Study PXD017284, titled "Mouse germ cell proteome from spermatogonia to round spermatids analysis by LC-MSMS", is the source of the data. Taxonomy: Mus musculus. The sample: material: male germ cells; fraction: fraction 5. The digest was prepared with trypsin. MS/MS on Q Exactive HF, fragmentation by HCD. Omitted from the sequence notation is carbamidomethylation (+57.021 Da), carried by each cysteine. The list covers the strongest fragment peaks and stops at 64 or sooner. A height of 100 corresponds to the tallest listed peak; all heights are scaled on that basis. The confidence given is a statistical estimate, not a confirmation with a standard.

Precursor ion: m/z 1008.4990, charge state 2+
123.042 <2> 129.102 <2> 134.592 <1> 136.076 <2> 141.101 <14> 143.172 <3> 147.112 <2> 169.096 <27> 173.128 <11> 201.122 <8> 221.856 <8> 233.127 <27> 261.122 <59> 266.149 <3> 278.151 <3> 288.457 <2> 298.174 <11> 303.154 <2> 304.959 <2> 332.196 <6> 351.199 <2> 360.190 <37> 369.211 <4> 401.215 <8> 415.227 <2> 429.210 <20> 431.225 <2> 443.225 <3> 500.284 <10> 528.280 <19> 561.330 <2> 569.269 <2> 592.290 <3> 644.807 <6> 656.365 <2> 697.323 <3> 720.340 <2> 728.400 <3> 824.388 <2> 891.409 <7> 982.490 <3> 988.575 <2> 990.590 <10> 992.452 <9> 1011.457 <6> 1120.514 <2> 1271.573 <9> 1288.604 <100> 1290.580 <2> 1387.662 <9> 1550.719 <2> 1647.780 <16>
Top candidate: SLPAPYVPAQTGNQWQMK [99%]
Elemental formula: C91H138N24O26S
Monoisotopic mass: 2014.9935 Da
Cleavages seen: 13 of 17
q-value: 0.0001
From protein: Doublesex- and mab-3-related transcription factor 1 (Dmrt1, Q9QZ59)
Neutral mass: 2014.983 Da
Order not fixed by the main ion series: S1-L2, P8-A9, G12-N13, W15-Q16
Annotated peaks:
y1 +K 147.11
y2 +M 278.15
y4 +WQ 592.29
y5 +Q 720.34
y7 +GN 891.41
y8 +T 992.45
y9 +Q 1120.51
y11 +PA 1288.60
y11^2 644.81
y12 +V 1387.66
y13 +Y 1550.72
y14 +P 1647.78
y14^2 824.39
b2 +SL 201.12
b3 +P 298.17
b4 +A 369.21
b7 +PYV 728.40
y1-H2O 129.10
y2-NH3 261.12
y11-NH3 1271.57
b4-H2O 351.20
a2 173.13
internal PA-CO 141.10
internal PA 169.10
internal PAP 266.15
internal PYV 360.19
internal PAPY 429.21
internal APYV 431.23
internal PAPYV 528.28
immonium Y 136.08